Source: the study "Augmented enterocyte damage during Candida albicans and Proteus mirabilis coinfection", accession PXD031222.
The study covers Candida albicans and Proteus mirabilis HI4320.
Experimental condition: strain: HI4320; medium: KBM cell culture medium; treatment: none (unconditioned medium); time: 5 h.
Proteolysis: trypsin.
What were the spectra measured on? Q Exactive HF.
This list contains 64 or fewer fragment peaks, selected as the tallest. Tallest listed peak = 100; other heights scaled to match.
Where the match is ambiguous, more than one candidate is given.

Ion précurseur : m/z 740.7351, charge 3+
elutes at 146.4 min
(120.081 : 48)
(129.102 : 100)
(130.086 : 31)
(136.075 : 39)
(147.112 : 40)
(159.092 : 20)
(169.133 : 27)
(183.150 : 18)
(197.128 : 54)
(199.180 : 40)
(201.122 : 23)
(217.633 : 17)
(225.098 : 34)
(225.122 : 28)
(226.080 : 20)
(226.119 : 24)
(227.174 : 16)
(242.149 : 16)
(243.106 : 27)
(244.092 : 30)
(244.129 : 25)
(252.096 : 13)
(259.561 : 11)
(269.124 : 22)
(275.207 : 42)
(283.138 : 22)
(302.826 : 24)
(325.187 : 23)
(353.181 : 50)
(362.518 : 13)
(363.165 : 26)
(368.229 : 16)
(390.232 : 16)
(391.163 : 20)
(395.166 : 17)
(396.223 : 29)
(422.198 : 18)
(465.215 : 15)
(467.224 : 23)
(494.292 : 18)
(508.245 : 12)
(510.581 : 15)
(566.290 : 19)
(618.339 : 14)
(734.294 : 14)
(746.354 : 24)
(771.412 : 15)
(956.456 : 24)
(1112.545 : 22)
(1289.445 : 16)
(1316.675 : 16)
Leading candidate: [-17.0265]-QIQNVLPQGIKDLGDDIDKK
Match confidence: 0.90
PTMs: cyclisation to pyroglutamate on the N-terminus; Formula: C97H162N26O33; Monoisotopic mass: 2219.1798 Da; Precursor mass error: +1.7 ppm; Intensity explained: 39%; Bond coverage: 9 of 19; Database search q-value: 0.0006; Protein: Ubiquinone biosynthesis accessory factor UbiK (ubiK, B4EW42); Location: 13-32; Taxon: Proteus mirabilis; Precursor neutral mass: 2219.183 Da; Residues whose order the peaks leave open: Q1-I2, P7-D15, D16-I17
Fragment annotation: y1-18 129.102; y1-17 130.086; y1 147.112; a2 197.128; b2 225.122; y2 275.207; internal PQG 283.138; a3 325.187; b3 353.181; y3 390.232; internal LPQG 396.223; b4 467.224; b5 566.290; y5 618.339; y14^2 771.412